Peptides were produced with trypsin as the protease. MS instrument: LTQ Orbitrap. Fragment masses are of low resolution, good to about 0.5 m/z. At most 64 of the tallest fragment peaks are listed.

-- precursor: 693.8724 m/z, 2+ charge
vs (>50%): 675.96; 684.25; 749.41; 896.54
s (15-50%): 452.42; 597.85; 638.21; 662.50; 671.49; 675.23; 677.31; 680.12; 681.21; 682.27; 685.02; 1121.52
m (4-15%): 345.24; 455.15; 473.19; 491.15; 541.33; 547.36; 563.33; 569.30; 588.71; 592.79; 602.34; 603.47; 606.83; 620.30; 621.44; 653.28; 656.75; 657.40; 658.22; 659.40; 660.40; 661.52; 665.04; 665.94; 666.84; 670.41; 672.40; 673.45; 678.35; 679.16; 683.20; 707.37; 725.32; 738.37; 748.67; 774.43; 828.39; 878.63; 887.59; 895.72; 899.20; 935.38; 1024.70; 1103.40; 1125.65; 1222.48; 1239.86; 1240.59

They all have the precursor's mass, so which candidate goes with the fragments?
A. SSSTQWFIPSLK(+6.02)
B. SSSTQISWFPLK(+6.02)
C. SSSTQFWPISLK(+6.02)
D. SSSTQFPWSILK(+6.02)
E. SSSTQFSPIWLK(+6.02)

E, i.e. SSSTQFSPIWLK(+6.02). Counting the matched b and y ions gives 8 for A, 7 for B, 9 for C, 9 for D and 13 for E.

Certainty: very strong
Explained peaks: 896.54 (y7), 749.41 (y6), 662.50 (y5), 638.21 (b6), 452.42 (y3), 1121.52 (b10), 935.38 (b9), 1024.70 (y8), 491.15 (b5), 606.83 (y10(2+)), 620.30 (b6-18), 707.37 (b7-18), 473.19 (b5-18), 725.32 (b7), 563.33 (y9(2+)), 1103.40 (b10-18), 345.24 (b4-18), 1125.65 (y9), 547.36 (y4-18), 878.63 (y7-18)